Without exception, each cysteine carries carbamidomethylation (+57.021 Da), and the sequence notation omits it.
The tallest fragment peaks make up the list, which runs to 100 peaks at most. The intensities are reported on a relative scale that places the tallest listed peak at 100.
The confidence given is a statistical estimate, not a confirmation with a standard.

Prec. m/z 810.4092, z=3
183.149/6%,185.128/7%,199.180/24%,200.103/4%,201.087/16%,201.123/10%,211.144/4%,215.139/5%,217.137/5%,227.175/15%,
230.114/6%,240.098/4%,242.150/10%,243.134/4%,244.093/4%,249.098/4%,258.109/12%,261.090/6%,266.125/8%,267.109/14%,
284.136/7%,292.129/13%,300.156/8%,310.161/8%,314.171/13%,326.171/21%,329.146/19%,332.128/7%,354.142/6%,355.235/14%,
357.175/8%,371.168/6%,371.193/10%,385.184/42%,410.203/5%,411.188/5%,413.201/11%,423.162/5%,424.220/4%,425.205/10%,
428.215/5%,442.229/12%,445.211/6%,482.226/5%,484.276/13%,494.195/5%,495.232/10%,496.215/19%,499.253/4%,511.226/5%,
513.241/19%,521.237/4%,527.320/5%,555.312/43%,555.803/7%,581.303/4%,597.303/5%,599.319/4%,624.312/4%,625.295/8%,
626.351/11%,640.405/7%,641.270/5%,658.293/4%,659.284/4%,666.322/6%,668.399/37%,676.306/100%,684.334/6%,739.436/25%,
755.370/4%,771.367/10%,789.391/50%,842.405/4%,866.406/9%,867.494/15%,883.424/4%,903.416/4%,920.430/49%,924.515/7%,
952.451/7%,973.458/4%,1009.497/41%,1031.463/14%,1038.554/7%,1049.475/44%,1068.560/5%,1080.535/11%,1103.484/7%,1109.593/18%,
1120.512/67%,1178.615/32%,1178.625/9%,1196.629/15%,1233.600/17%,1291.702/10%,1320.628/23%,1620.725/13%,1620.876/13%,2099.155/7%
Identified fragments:
284.14	y(2)
385.18	y(3)
513.24	y(4)
676.31	y(5)
789.39	y(6)
920.43	y(7)
1049.48	y(8)
1120.51	y(9)
1233.60	y(10)
1320.63	y(11)
227.18	b(2)
355.24	b(3)
484.28	b(4)
555.31	b(5)
668.40	b(6)
739.44	b(7)
867.49	b(8)
924.52	b(9)
1038.55	b(10)
1109.59	b(11)
1196.63	b(12)
266.13	y(2)-18
267.11	y(2)-17
495.23	y(4)-18
496.22	y(4)-17
658.29	y(5)-18
659.28	y(5)-17
1031.46	y(8)-18
1103.48	y(9)-17
1178.62	b(12)-18
1291.70	b(13)-18
199.18	a(2)
527.32	a(5)
640.41	a(6)
185.13	internal AL
200.10	internal AQ
201.09	internal EA
201.12	internal SL
230.11	internal QT
240.10	internal QE-18
242.15	internal IQ
258.11	internal QE
261.09	internal EM
292.13	internal YQ
314.17	internal EAL
329.15	internal QEA
332.13	internal AEM
371.17	internal AQGN
371.19	internal IQE
442.23	internal IQEA
445.21	internal LAEM
521.24	internal YQTQ
Best hit: LIQEALAQGNASLAEMIYQTQH
Conf.: 99%
Modifications: none; Molecular formula: C105H169N29O35S; Monoisotopic mass: 2428.2057 Da; Error: +0.0 ppm; Share of listed intensity explained: 73%; Bonds covered: 19 of 21; Protein: Coatomer subunit alpha (COP1, P53622); Observed mass: 2428.206 Da; Specificity: one end was not made by the enzyme; Stretches of unproven order: Q21-H22

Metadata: Sample origin: Saccharomyces cerevisiae. Experimental condition: material: affinity pull-down eluate. Protease: trypsin. The mass spectrometer used for acquisition was Orbitrap Fusion Lumos. Fragment m/z values are singly charged equivalents where a charge could be assigned, and as recorded otherwise.